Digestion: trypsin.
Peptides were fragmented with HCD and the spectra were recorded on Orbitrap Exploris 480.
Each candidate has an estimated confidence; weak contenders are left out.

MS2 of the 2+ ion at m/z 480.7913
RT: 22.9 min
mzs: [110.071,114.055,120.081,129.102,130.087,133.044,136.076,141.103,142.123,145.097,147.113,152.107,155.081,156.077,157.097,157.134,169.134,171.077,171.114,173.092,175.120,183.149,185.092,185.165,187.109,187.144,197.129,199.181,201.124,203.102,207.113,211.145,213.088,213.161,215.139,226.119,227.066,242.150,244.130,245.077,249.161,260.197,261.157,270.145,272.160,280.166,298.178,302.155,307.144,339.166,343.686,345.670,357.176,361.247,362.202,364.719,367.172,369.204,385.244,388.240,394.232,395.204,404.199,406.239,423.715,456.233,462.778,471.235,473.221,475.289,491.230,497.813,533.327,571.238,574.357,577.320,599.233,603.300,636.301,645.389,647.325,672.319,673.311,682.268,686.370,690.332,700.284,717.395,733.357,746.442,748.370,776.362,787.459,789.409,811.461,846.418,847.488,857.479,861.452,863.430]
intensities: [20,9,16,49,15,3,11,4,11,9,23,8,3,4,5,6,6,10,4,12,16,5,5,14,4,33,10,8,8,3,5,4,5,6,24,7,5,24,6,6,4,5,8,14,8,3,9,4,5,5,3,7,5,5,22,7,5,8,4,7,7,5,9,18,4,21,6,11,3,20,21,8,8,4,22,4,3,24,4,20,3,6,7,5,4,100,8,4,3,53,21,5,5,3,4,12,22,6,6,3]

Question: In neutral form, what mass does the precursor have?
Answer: Subtract 1.00728 from the m/z and multiply the result by 2: 959.568 Da.

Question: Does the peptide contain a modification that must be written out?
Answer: No modification to report.

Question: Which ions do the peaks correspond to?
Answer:
y1	147.113
y2	261.157
y3	362.202
y4	475.289
y5	574.357
y6	645.389
y7	746.442
y8	847.488
b2	215.139
y1-H2O	129.102
y1-NH3	130.087
y2-NH3	244.130
y7-H2O++	364.719
b2-H2O	197.129
b3-H2O	298.178
a2	187.144
internal-TAV	272.160
internal-TAVI	385.244

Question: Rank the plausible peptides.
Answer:
1. LTTAVITNK [confident, 99%]

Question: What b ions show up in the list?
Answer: b2.

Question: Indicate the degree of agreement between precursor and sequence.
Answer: Error +3.0 ppm vs. calculated m/z 480.7898.